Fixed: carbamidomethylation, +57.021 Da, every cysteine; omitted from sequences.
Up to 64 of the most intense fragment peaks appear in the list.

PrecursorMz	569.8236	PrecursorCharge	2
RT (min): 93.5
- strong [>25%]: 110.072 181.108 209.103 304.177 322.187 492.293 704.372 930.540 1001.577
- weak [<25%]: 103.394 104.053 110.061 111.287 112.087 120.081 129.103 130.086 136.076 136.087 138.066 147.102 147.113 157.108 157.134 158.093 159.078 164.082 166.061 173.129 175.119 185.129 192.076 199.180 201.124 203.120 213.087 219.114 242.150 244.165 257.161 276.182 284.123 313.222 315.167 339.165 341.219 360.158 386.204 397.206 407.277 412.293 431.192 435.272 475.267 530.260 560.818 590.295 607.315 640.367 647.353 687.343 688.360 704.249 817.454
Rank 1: HALIPDFAVR
Probability: 0.99
Modified residues: none
Theoretical neutral mass: 1137.6295 Da
Precursor mass error: +2.8 ppm
Explained intensity: 86%
Backbone bonds with an ion: 7 of 9
Order not shown by the fragments: F7-V9
Peak annotations:
- 110.072: H immonium
- 112.087: R-NH3 immonium
- 120.081: F immonium
- 157.108: y1-H2O
- 157.134: int AL-CO
- 158.093: y1-NH3
- 175.119: y1
- 181.108: a2
- 185.129: int AL
- 209.103: b2
- 213.087: int PD
- 219.114: int FA
- 257.161: y2-NH3
- 304.177: b3-H2O
- 322.187: b3
- 360.158: int PDF
- 407.277: a4
- 431.192: int PDFA
- 435.272: b4
- 475.267: y4-NH3
- 492.293: y4
- 530.260: int PDFAV
- 560.818: precursor-H2O²⁺
- 590.295: y5-NH3
- 607.315: y5
- 647.353: b6
- 687.343: y6-NH3
- 704.372: y6
- 817.454: y7
- 930.540: y8
- 1001.577: y9

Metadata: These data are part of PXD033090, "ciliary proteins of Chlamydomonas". The sample was sourced from Chlamydomonas reinhardtii. Sample conditions: strain: 21gr (CC-1690, mt+); genotype: wild type; material: cilia. Digestion: trypsin. Instrument and fragmentation method: Q Exactive HF, HCD.